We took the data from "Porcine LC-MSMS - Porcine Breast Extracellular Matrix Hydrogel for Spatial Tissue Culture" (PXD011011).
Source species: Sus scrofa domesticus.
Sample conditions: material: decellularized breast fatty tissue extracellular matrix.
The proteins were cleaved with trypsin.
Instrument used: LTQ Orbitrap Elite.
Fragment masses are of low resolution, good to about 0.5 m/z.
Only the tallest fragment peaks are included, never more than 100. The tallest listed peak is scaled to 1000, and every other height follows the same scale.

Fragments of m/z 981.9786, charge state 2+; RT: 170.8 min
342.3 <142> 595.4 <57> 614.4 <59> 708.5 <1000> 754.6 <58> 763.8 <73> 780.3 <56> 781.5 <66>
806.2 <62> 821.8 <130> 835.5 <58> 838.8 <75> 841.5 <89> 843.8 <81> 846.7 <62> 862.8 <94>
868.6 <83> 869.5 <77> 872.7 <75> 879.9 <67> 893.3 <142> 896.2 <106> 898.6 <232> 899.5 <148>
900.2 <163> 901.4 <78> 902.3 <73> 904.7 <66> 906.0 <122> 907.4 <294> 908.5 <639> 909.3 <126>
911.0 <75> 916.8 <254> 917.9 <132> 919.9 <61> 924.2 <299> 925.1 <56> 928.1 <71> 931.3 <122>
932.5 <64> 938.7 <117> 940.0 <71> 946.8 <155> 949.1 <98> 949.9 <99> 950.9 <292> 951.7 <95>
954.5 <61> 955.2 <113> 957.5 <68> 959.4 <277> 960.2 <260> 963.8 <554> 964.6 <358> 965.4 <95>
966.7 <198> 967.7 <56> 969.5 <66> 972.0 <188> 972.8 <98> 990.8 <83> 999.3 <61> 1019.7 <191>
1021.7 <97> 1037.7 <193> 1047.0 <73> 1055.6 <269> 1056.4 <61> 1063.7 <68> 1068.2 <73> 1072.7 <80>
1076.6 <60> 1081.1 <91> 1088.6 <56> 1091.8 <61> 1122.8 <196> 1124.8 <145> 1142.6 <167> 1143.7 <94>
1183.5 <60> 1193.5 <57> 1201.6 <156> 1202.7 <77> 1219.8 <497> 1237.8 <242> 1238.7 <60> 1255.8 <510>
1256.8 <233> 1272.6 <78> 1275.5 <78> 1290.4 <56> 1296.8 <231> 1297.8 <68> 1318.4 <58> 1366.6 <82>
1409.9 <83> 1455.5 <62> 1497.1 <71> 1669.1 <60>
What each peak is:
| m/z | ion |
|---|---|
| 708.5 | y6 |
| 908.5 | y8 |
| 1021.7 | y9 |
| 1122.8 | y10 |
| 1296.8 | y12 |
| 1409.9 | y13 |
| 841.5 | b8 |
| 1055.6 | b10 |
| 1142.6 | b11 |
| 1255.8 | b12 |
| 1143.7 | b11 isotope |
| 1256.8 | b12 isotope |
| 1297.8 | y12 isotope |
Leading candidate: DSTYSLSSTLSLPTSQYL (prob. 99%)
Formula: C86H135N19O33
Calculated mass: 1961.9470 Da
Share of listed intensity explained: 26%
Bond coverage: 7 of 17
Specificity: one end was not made by the enzyme
Stretches of unproven order: D1-S5, P13-L18